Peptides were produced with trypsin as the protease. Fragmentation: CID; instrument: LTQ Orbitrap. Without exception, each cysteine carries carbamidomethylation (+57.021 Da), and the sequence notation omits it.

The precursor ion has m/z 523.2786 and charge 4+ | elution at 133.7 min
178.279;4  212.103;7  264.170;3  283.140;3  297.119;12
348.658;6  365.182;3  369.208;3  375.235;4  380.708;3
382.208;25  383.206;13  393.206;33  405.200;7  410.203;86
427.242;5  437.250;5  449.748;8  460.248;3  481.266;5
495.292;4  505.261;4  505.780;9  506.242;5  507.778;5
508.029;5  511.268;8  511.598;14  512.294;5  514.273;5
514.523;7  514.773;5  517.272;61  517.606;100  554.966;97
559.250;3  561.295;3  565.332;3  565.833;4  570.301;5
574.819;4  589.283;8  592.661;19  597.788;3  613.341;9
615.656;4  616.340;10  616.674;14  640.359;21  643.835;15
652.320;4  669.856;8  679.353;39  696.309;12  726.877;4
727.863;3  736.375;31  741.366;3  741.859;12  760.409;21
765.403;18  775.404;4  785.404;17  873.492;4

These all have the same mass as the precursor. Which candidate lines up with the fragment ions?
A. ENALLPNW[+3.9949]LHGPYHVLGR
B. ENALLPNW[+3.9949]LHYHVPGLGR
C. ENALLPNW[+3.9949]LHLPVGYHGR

C, ENALLPNW[+3.9949]LHLPVGYHGR.

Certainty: probable, 90%
Peaks accounted for: 517.606 = y13+++ iso1, 554.966 = y14+++, 410.203 = b4-H2O, 517.272 = y13+++, 393.206 = y7++, 592.661 = y15+++, 765.403 = internal-PNW[+3.9949]LHL, 785.404 = y7, 616.674 = y16+++ iso1, 297.119 = b3-H2O, 616.340 = y16+++, 669.856 = y11++, 589.283 = y5, 449.748 = y8++, 212.103 = internal-PN, 652.320 = internal-PNW[+3.9949]LH, 726.877 = y12++, 775.404 = y13++, 574.819 = y10++